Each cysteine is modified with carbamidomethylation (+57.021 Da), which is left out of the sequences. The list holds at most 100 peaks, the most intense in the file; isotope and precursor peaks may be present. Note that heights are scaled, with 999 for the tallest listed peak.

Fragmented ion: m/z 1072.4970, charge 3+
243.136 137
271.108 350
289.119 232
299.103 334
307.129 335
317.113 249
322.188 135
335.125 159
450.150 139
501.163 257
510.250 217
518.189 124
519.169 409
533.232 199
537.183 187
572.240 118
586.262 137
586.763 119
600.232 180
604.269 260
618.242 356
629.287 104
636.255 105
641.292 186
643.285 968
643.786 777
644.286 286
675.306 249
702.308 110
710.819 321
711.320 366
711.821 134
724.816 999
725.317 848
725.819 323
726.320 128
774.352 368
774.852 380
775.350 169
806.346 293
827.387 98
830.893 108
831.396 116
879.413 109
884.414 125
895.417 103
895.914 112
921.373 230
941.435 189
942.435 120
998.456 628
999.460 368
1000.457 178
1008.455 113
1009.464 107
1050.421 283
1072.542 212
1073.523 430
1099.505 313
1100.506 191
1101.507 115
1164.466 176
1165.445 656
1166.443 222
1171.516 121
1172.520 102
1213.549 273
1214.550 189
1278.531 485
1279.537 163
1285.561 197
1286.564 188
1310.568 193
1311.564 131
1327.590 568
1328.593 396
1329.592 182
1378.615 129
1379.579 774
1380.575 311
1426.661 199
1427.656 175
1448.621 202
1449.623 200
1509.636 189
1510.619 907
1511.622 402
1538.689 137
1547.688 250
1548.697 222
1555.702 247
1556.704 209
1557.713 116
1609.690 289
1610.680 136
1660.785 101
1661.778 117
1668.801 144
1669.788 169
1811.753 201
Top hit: FTHLQHDEYNYVIEVNNTGGGSVMGMFR 99%
Modified residues: none
Elemental formula: C141H207N39O44S2
Calculated mass: 3214.4601 Da
Mass error: +2.8 ppm
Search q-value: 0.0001
Source protein: tyrosinase (692758, A0A8R2M2Z8)
Residues: 476-503
Measured neutral mass: 3214.469 Da
Residues whose order the peaks leave open: F1-D7, S22-V23, G25-M26, F27-R28
Peak annotations: 243.136 internal-IE, 322.188 y_2, 510.250 y_4, 586.262 b_9²⁺, 586.763 b_9²⁺ M+1, 641.292 y_5, 643.285 b_10²⁺, 643.786 b_10²⁺ M+1, 644.286 b_10²⁺ M+2, 724.816 b_11²⁺, 725.317 b_11²⁺ M+1, 725.819 b_11²⁺ M+2, 726.320 b_11²⁺ M+3, 774.352 b_12²⁺, 774.852 b_12²⁺ M+1, 775.350 b_12²⁺ M+2, 827.387 y_7, 830.893 b_13²⁺, 831.396 b_13²⁺ M+1, 879.413 b_7, 884.414 y_8, 895.417 b_14²⁺, 895.914 b_14²⁺ M+1, 941.435 y_9, 942.435 y_9 M+1, 998.456 y_10, 999.460 y_10 M+1, 1000.457 y_10 M+2, 1008.455 b_8, 1009.464 b_8 M+1, 1099.505 y_11, 1100.506 y_11 M+1, 1101.507 y_11 M+2, 1171.516 b_9, 1172.520 b_9 M+1, 1213.549 y_12, 1214.550 y_12 M+1, 1285.561 b_10, 1286.564 b_10 M+1, 1310.568 y_13-NH3, 1311.564 y_13-NH3 M+1, 1327.590 y_13, 1328.593 y_13 M+1, 1329.592 y_13 M+2, 1426.661 y_14, 1427.656 y_14 M+1, 1448.621 b_11, 1449.623 b_11 M+1, 1538.689 y_15-NH3, 1547.688 b_12, 1548.697 b_12 M+1, 1555.702 y_15, 1556.704 y_15 M+1, 1557.713 y_15 M+2, 1660.785 b_13, 1661.778 b_13 M+1, 1668.801 y_16

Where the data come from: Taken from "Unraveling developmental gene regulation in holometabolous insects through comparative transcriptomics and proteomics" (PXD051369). This one is from Bombyx mori. Recorded for this sample: material: whole animal; time: egg, freshly laid (white); stage: egg. Digestion protease: trypsin. Acquired on Orbitrap Exploris 480 with HCD.